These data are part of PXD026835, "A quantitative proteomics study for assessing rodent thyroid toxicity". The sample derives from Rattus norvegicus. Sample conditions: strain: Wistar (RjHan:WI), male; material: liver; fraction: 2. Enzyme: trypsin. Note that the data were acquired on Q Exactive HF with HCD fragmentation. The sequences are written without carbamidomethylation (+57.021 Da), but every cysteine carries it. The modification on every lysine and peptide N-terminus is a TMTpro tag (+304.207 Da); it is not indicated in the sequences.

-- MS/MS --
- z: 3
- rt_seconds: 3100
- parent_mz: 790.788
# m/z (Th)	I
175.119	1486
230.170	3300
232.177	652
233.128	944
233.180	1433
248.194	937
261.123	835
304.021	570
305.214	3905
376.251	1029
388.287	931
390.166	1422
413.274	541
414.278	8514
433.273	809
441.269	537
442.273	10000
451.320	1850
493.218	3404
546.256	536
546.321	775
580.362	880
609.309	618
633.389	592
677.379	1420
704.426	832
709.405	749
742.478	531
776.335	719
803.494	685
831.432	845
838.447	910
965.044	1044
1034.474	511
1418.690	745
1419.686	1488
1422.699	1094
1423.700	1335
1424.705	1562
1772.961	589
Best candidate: HPYEVGIKEEEK - 99%
Elemental formula: C89[13C]21H175N19[15N]6O31 | Share of listed intensity explained: 53% | Cleavages seen: 6 of 11 | From protein: Peroxisomal bifunctional enzyme (Ehhadh, P07896) | Location: 242-253
Fragment assignments:
| m/z | ion |
|---|---|
| 233.13 | internal-PY-CO |
| 261.12 | internal-PY |
| 305.21 | intact tag |
| 390.17 | internal-PYE |
| 414.28 | a1 |
| 442.27 | b1 |
| 451.32 | y1 |
| 546.26 | internal-PYEVG |
| 580.36 | y2 |
| 709.41 | y3 |
| 831.43 | b4 |
| 838.45 | y4 |
| 965.04 | y11 2+ |
Probable co-eluting peptide: AGLSAVPADACSR [z=2] - y1 175.12, b2 433.27, y4 493.22, b4 633.39, b5 704.43, y7 776.34, b6 803.49